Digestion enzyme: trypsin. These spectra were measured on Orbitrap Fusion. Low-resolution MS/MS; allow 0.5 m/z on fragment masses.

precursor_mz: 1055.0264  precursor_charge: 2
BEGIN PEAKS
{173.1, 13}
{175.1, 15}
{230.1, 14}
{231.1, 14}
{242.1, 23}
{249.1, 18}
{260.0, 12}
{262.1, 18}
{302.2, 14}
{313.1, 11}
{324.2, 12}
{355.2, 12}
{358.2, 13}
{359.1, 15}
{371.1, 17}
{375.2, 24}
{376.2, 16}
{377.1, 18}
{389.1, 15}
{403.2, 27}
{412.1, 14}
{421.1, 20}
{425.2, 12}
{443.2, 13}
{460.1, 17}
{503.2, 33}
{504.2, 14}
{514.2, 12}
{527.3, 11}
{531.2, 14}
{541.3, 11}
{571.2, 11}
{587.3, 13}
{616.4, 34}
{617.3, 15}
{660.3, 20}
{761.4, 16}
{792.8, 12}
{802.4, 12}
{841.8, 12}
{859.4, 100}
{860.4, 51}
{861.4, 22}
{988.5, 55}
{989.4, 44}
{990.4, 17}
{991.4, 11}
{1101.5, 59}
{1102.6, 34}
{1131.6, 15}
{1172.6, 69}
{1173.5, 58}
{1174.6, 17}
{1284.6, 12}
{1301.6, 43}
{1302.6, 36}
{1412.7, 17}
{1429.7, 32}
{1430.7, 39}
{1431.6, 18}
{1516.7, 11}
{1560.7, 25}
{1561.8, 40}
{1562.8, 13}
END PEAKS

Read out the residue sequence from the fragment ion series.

At charge 2+, a precursor m/z of 1055.0264 gives a neutral mass of 2108.038 Da.

From the C-terminus, the y series, with water plus one proton (19.018) as its origin:
y1 175.1: +156.1 = R
y2 262.1: +87.0 = S
y3 375.2: +113.1 = L/I
y4 503.2: +128.0 = K/Q
y5 616.4: +113.2 = L/I
y6 802.4: +186.0 = W
y7 859.4: +57.0 = G
y8 988.5: +129.1 = E
y9 1101.5: +113.0 = L/I
y10 1172.6: +71.1 = A
y11 1301.6: +129.0 = E
y12 1429.7: +128.1 = K/Q
y13 1560.7: +131.0 = M
Final y -> MH+: 548.3 = residues not identified by this step

With a proton (1.007) as the starting point, the b ladder from the N-terminus reads:
b2 173.1: +172.1 = a gap consistent with A + T, or D + G
b4 421.1: +248.0 = a gap consistent with F + T, or M(+15.99) + T

The complement of y 1560.7 lies 128.3 from b 421.1: K/Q

So far the sequence reads [172.1][248.0](K/Q)M(K/Q)EALEGWL(K/Q)LSR, with masses in place of the unread parts. Read L as L or I.

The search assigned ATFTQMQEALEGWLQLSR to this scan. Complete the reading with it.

172.1 Da is AT, whose residues add up to 172.085.
248.0 Da is FT, whose residues add up to 248.116.
Total: 2108.036 Da calculated, 2108.038 Da from the precursor.

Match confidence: 99%
Ions assigned: 173.1: b2; 175.1: y1; 262.1: y2; 302.2: b3-H2O; 358.2: y3-NH3; 375.2: y3; 403.2: b4-H2O; 421.1: b4; 503.2: y4; 504.2: y4 M+1; 531.2: b5-H2O; 616.4: y5; 617.3: y5 M+1; 802.4: y6; 859.4: y7; 860.4: y7 M+1; 988.5: y8; 989.4: y8 M+1; 1101.5: y9; 1102.6: y9 M+1; 1172.6: y10; 1173.5: y10 M+1; 1284.6: y11-NH3; 1301.6: y11; 1302.6: y11 M+1; 1429.7: y12; 1560.7: y13